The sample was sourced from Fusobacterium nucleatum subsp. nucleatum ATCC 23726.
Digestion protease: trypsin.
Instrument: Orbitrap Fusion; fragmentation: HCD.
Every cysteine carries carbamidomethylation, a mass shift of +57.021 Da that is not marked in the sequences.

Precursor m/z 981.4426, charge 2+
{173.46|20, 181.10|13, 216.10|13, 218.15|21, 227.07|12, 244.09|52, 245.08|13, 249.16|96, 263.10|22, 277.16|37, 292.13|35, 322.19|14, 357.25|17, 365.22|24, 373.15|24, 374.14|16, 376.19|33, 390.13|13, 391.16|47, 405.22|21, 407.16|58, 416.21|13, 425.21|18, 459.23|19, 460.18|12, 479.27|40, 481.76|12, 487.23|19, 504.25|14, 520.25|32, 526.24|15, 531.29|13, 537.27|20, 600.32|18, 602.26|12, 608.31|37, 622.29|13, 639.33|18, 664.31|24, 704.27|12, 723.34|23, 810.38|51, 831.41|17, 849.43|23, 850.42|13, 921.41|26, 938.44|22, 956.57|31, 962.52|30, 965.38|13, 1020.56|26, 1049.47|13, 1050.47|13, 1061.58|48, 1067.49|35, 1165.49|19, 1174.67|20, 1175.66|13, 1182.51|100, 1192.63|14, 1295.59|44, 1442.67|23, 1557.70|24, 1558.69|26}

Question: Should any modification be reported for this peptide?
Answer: No, nothing to report.

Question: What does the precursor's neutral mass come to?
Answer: From (m/z − 1.00728) × 2 we get 1960.871 Da.

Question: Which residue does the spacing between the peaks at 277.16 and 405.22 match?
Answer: A residue mass of 128.06, that of glutamine (Q), matches the observed gap of 128.06.

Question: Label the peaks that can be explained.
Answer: [(218.15, "y2 +AK"), (365.22, "y3 +F"), (479.27, "y4 +N"), (608.31, "y5 +E"), (723.34, "y6 +D"), (810.38, "y7 +S"), (938.44, "y8 +Q"), (1067.49, "y9 +E"), (1182.51, "y10 +D"), (1295.59, "y11 +I"), (1442.67, "y12 +F"), (1557.70, "y13 +D"), (277.16, "b2 +IY"), (405.22, "b3 +Q"), (520.25, "b4 +D"), (921.41, "y8-NH3"), (1049.47, "y9-H2O"), (1050.47, "y9-NH3"), (1165.49, "y10-NH3"), (249.16, "a2"), (376.19, "internal DFI"), (391.16, "internal QDF"), (407.16, "internal YQD"), (504.25, "internal QDFI"), (1558.69, "y13 M+1")]

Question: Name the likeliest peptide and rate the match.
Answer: {"IYQDFIDEQSDENFAK": "99%"}
Likely co-fragmented peptide: IAHTNPNTLVIVDNTFATPYM(ox)QKPLK (3+), giving b3 322.19, y3 357.25, b8 849.43, b9 962.52, y8 1020.56, b10 1061.58, b11 1174.67